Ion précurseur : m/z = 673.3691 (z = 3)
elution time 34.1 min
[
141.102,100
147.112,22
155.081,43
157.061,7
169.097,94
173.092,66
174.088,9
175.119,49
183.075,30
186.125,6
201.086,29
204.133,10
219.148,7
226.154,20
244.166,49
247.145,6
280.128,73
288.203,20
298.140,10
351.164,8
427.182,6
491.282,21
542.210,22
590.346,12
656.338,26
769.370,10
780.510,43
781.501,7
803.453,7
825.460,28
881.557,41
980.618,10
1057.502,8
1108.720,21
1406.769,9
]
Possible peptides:
- EAPAPAEEDKVTPLRGLPK: firm, 99%
Modified residues: none; Precursor neutral mass: 2017.085 Da; Order not shown by the fragments: E1-A2, P5-D9, P13-L17
Ions assigned:
  147.11 y1 +K
  244.17 y2 +P
  780.51 y7
  881.56 y8 +T
  980.62 y9 +V
  1108.72 y10 +K
  825.46 y15++
  201.09 b2 +EA
  298.14 b3 +P
  226.15 y2-H2O
  183.08 b2-H2O
  280.13 b3-H2O
  351.16 b4-H2O
  173.09 a2
  141.10 int(AP-CO)
  169.10 int(AP)
  427.18 int(PAEE)
  542.21 int(PAEED)

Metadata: The material is from Microbacterium sp. Experimental condition: strain: HG3. The enzyme used for digestion was trypsin. The instrument used was Q Exactive HF.